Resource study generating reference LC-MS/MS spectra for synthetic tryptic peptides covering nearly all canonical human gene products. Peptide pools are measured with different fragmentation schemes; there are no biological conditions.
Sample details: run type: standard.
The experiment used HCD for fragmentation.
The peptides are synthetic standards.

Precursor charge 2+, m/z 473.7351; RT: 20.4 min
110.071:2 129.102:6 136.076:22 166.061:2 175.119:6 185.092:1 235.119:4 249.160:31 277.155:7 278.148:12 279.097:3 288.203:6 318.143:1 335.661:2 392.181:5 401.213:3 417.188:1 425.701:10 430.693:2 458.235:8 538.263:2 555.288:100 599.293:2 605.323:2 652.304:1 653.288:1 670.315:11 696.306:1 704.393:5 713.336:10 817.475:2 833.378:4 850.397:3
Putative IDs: {"LYDPGPER": "very strong, 99%"}
Mods: none | Calculated monoisotopic mass: 945.4556 Da | Error: +0.1 ppm | Explained intensity: 78% | Residues whose order the peaks leave open: P6-E7
Matched peaks: y1 (175.12), y3 (401.21), y4 (458.24), y5 (555.29), y5^2 (278.15), y6 (670.32), y6^2 (335.66), y7 (833.38), b2 (277.16), b3 (392.18), y5-17 (538.26), y6-18 (652.30), y6-17 (653.29), a2 (249.16), internal-YD (279.10), imm Y (136.08)